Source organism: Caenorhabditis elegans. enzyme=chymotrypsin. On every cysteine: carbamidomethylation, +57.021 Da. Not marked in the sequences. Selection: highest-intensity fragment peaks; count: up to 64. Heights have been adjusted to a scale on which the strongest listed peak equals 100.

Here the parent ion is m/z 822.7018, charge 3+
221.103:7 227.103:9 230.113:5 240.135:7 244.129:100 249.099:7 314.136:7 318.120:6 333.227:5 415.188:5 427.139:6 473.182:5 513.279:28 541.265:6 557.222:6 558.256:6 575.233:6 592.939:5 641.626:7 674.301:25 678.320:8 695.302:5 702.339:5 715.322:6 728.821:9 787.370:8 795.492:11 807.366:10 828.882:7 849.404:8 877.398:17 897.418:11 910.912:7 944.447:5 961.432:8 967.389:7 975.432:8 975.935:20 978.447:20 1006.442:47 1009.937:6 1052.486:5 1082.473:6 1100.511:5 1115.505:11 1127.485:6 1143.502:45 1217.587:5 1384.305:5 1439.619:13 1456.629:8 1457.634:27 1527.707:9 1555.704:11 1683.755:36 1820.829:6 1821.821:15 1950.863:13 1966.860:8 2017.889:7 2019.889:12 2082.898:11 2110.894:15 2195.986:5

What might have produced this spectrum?
RAIGDCGFEHPSEVQHECIPQ - 0.99

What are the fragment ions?
244.129,y2+
1006.442,b9+
1143.502,b10+
1683.755,b15+
513.279,b5+
978.447,a9+
877.398,b8+
1555.704,b14+
1115.505,a10+
227.103,y2-NH3+
728.821,b13++
1527.707,a14+
975.432,b17++
849.404,a8+
678.320,int(PSEVQH)
1456.629,b13+
314.136,int(PSE)
910.912,b16++
1820.829,b16+
541.265,int(PSEVQ)
427.139,int(HEC)

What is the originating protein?
Spliceosome RNA helicase DDX39B homolog (hel-1, Q18212), residues 54 to 74.

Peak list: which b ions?
b5, b8, b9, b10, b13, b14, b15, b16 and b17.

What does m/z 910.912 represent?
At m/z 910.912 the ion is b16++, which denotes the first 16 residues (RAIGDCGFEHPSEVQH), charge 2+.